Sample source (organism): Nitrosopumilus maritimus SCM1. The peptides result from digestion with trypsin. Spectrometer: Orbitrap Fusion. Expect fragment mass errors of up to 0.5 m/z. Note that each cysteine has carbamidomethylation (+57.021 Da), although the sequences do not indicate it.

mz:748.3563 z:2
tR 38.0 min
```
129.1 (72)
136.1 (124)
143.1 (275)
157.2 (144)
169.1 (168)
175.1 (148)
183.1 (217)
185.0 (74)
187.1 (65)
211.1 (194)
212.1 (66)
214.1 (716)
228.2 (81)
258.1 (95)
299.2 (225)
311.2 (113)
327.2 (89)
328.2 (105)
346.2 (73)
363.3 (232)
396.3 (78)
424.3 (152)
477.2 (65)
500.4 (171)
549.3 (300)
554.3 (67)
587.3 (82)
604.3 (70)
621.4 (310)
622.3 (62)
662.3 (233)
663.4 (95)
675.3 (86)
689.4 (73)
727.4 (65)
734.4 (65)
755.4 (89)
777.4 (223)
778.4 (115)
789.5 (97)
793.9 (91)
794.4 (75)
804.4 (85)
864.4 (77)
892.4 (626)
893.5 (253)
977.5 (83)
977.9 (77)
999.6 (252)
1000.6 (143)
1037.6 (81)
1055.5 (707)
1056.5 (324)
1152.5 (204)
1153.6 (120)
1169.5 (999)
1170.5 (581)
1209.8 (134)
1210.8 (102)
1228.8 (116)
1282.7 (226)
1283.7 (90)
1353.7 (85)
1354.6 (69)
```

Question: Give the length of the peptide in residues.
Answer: 13 residues in total.

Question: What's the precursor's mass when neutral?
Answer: The m/z less the proton mass (1.00728), all multiplied by 2, is 1494.698 Da.

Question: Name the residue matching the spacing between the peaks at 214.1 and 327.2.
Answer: A residue mass of 113.1, that of leucine or isoleucine (L/I), matches the observed gap of 113.1.

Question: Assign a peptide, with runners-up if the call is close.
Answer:
* AAALNYDDIWGMR	99%

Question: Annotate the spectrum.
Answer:
- imm. Y, 136.1
- b2, 143.1
- y1-H2O, 157.2
- y1, 175.1
- b3, 214.1
- a4, 299.2
- b4, 327.2
- y3-NH3, 346.2
- y3, 363.3
- b5-NH3, 424.3
- y4, 549.3
- b6-NH3, 587.3
- b6, 604.3
- y5, 662.3
- y5 M+1, 663.4
- y6, 777.4
- y6 M+1, 778.4
- y7, 892.4
- y7 M+1, 893.5
- y8-H2O, 1037.6
- y8, 1055.5
- y8 M+1, 1056.5
- y9-NH3, 1152.5
- y9-NH3 M+1, 1153.6
- y9, 1169.5
- y9 M+1, 1170.5
- y10, 1282.7
- y10 M+1, 1283.7
- y11, 1353.7
- y11 M+1, 1354.6

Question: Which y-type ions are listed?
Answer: y1, y3, y4, y5, y6, y7, y8, y9, y10 and y11.